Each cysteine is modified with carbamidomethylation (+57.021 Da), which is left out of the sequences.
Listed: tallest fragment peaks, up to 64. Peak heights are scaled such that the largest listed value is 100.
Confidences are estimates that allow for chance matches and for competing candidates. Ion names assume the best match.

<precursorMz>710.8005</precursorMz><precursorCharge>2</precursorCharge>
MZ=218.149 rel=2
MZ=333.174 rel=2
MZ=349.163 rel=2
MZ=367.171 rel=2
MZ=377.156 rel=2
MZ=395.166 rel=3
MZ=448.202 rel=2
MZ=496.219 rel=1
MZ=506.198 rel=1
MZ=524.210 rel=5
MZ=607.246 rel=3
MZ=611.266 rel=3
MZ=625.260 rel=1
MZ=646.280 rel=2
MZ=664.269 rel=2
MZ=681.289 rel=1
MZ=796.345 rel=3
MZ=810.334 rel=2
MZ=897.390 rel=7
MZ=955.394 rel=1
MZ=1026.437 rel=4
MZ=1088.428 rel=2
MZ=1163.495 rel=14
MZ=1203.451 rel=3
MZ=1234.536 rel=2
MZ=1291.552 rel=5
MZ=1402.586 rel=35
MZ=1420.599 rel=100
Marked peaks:
mz,ion
218.149,y2 +AK
333.174,y3 +D
448.202,y4 +D
611.266,y5 +Y
796.345,y7 +GQ
897.390,y8 +T
1026.437,y9 +E
1163.495,y10 +H
1234.536,y11 +A
1291.552,y12 +G
646.280,y12^2
395.166,b4
524.210,b5 +E
625.260,b6 +T
810.334,b8 +GQ
1088.428,b10 +YD
1203.451,b11 +D
377.156,b4-18
506.198,b5-18
607.246,b6-18
664.269,b7-18
955.394,b9-18
367.171,a4
1420.599,prec
Peptide call: EGAHETGQYDDAK
Estimated probability: 99%
Elemental formula: C58H85N17O25
Calculated monoisotopic mass: 1419.5903 Da
Error: -2.7 ppm
Bonds covered: 10 of 12
Source protein: PhoH-like protein (CCNA_02727, A0A0H3C9V0)
Precursor neutral mass: 1419.586 Da
Residues whose order the peaks leave open: G7-Q8, A12-K13

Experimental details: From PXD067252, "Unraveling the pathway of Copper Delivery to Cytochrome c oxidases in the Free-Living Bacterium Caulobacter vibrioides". Sample organism: Caulobacter vibrioides NA1000. The sample: strain: NA1000; material: whole cells. Peptides were produced with trypsin as the protease. The mass spectrometer was timsTOF Pro.